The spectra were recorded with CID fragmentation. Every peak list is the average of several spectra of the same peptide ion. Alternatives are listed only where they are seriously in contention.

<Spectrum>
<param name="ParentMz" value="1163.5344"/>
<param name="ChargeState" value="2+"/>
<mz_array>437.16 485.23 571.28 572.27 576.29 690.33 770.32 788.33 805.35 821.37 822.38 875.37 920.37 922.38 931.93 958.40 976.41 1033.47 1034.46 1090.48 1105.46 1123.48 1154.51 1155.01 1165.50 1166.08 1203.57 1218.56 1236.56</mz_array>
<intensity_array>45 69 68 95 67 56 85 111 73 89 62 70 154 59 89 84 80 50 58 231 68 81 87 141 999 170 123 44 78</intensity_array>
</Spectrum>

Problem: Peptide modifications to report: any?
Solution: Yes. Modification(s): carbamidomethylation on C20.

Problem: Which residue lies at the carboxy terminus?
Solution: Arginine, R.

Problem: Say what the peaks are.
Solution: 576.29: y4, 690.33: y5, 805.35: y6, 920.37: y7, 1033.47: y8, 1090.48: y9, 1203.57: y10, 485.23: b5, 572.27: b6, 788.33: b8, 875.37: b9, 976.41: b10, 1123.48: b11, 1236.56: b12, 770.32: b8-H2O, 958.40: b10-H2O, 1105.46: b11-H2O, 1218.56: b12-H2O, 1154.51: prec-H2O++, 1155.01: prec-NH3++, 1034.46: y8 13C

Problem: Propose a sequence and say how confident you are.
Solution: GAQLDSSESTFLGLDDNQLC[Carbamidomethyl]R (confidence 99%)